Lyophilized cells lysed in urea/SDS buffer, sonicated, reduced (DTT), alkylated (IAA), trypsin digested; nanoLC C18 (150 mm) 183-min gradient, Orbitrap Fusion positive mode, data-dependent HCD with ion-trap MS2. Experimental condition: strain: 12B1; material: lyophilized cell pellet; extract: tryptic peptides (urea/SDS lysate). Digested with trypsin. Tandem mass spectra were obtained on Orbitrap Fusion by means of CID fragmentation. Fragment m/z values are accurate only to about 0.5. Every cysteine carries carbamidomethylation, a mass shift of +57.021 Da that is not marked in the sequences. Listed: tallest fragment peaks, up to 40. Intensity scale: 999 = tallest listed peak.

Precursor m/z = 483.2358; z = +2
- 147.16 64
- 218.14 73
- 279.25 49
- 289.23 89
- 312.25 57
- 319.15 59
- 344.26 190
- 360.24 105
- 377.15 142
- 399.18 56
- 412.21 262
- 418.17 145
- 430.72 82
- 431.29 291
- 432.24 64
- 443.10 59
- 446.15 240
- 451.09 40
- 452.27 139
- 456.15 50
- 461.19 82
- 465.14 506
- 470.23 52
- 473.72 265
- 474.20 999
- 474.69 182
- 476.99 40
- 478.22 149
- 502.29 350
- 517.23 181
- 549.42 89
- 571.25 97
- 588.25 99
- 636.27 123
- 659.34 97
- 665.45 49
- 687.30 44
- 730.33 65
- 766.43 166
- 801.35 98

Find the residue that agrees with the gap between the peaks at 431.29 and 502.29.
The two peaks differ by 71.00; this matches alanine (A), residue mass 71.04.

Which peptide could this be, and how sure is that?
EGGGYAAAAAK
Probability: 99%

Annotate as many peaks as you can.
147.16 → y1
218.14 → y2
289.23 → y3
360.24 → y4
431.29 → y5
502.29 → y6
665.45 → y7
446.15 → b5-H2O
517.23 → b6-H2O
588.25 → b7-H2O
659.34 → b8-H2O
730.33 → b9-H2O
801.35 → b10-H2O
474.20 → precursor-H2O²⁺
432.24 → y5 isotope

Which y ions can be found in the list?
y1, y2, y3, y4, y5, y6 and y7.

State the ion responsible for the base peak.
The peak at m/z 474.20 is assigned to precursor-H2O²⁺, which represents the whole peptide after loss of water.